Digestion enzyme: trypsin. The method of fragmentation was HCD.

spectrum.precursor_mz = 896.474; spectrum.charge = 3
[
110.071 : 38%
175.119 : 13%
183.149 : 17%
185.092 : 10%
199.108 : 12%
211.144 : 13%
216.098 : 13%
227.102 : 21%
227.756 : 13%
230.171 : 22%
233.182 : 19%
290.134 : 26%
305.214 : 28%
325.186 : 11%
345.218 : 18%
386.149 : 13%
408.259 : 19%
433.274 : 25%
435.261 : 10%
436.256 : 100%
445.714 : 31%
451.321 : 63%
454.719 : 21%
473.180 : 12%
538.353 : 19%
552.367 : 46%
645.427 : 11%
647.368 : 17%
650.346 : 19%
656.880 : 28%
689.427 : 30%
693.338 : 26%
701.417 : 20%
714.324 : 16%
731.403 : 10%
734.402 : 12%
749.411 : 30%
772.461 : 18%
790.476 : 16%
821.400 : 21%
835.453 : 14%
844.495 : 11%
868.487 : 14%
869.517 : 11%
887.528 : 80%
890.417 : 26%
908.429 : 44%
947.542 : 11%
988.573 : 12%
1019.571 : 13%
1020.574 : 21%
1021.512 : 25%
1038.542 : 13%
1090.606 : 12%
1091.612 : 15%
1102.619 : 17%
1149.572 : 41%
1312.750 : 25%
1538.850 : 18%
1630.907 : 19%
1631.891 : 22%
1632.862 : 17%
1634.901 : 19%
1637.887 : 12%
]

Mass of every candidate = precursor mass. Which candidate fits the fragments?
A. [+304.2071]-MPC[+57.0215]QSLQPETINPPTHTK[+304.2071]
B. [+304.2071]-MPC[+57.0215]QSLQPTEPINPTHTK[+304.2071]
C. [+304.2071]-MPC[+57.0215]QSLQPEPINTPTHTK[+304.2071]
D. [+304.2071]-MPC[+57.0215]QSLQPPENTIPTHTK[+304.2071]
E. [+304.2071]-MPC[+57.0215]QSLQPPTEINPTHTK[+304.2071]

[+304.2071]-MPC[+57.0215]QSLQPEPINTPTHTK[+304.2071], labeled C.

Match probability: 99%
Peak assignments: y1 = 451.321; y2 = 552.367; y3 = 689.427; y3²⁺ = 345.218; y4 = 790.476; y5 = 887.528; y6 = 988.573; y7 = 1102.619; y9 = 1312.750; y9²⁺ = 656.880; y11 = 1538.850; b1 = 436.256; b3 = 693.338; b4 = 821.400; b5 = 908.429; b6 = 1021.512; b7 = 1149.572; y4-H2O = 772.461; y5-H2O = 869.517; y5-H2O²⁺ = 435.261; b5-H2O = 890.417; a1 = 408.259; internal PI-CO = 183.149; internal TP = 199.108; internal PI = 211.144; internal QS = 216.098; internal PE = 227.102; internal PIN = 325.186; internal PC[+57.0215]Q = 386.149; internal PC[+57.0215]QS = 473.180; internal PC[+57.0215]QSLQ = 714.324; H immonium = 110.071; tag ion = 305.214
Probably mixed in: [+304.2071]-QVDSTLAAYSK[+304.2071] (2+, m/z 896.01): y2 = 538.353; b3 = 647.368; y3 = 701.417; b4 = 734.402; b5 = 835.453; b7 = 1019.571; b8 = 1090.606